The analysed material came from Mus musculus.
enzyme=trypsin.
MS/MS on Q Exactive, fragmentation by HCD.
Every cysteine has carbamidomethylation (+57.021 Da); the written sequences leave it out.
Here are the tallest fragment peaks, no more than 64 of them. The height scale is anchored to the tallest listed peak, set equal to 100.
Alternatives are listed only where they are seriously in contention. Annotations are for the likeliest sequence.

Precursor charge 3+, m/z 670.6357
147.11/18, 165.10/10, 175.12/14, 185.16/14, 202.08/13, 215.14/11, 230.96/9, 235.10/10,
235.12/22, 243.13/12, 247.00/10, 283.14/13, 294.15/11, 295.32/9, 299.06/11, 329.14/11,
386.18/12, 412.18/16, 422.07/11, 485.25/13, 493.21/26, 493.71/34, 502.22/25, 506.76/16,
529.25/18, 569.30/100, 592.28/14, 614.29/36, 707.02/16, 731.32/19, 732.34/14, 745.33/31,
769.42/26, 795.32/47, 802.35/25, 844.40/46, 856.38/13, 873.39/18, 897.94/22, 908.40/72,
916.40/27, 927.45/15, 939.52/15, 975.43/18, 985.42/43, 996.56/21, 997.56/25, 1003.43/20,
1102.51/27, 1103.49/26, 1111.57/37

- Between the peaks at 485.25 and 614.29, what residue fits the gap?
  The gap equals 129.04 and corresponds to glutamate (E), which has a residue mass of 129.04.

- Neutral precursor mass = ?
  2008.885 Da, the result of (m/z minus 1.00728) times 3.

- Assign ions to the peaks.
  147.11 is y1 | 202.08 is int(NS) | 215.14 is int(IE-CO) | 243.13 is int(IE) | 294.15 is y2 | 386.18 is b3 | 485.25 is b4 | 493.21 is b9-H2O++ | 493.71 is b9-NH3++ | 502.22 is b9++ | 614.29 is b5 | 731.32 is y6-CH4SO | 745.33 is b6 | 795.32 is y6 | 802.35 is b7 | 844.40 is y7-CH4SO | 908.40 is y7 | 916.40 is b8 | 985.42 is b9-H2O | 1003.43 is b9 | 1102.51 is b10

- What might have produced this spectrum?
  NRDVEMGNSVIEENEM(ox)K
Confidence: firm

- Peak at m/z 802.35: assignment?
  The peak at m/z 802.35 is assigned to b7, which represents the first 7 residues (NRDVEMG), charge 1+.

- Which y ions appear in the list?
  y1, y2, y6 and y7.

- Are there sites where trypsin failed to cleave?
  The count is 1, after R2.

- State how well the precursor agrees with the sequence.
  Referenced to the computed m/z of 670.6349, the error is +1.1 ppm.